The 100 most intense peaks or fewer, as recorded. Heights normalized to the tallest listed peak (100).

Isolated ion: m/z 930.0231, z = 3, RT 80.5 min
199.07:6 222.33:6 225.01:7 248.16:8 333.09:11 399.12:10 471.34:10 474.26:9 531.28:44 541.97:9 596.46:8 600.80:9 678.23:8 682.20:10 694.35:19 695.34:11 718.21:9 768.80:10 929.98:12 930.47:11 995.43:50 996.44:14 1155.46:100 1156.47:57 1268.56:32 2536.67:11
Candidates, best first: {"EDDGGEDDDANC(+57.02)NLIC(+57.02)GDEYGPETK": "90%"}
Elemental formula: C109H162N30O52S2; Calculated monoisotopic mass: 2787.0396 Da; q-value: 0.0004; Protein match: ATP-dependent RNA helicase A (Dhx9, O70133); Organism: Mus musculus; Observed mass: 2787.047 Da; Order not fixed by the main ion series: E1-D7, D8-L14, G17-E19, P22-E23, T24-K25
Assignments:
y2: 248.16
int(C(+57.02)GD): 333.09
b4-H2O: 399.12
y4: 474.26
y5: 531.28
y6: 694.35
b7: 718.21
y9: 995.43
y9 isotope: 996.44
y10: 1155.46
y11: 1268.56

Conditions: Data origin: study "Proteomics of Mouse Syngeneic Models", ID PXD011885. The sample under study is from Mus musculus. Sample details: strain: F9; tumor type: teratocarcinoma; extract: membrane-enriched fraction. Proteolytic enzyme: trypsin. Recorded with HCD fragmentation (instrument: Q Exactive).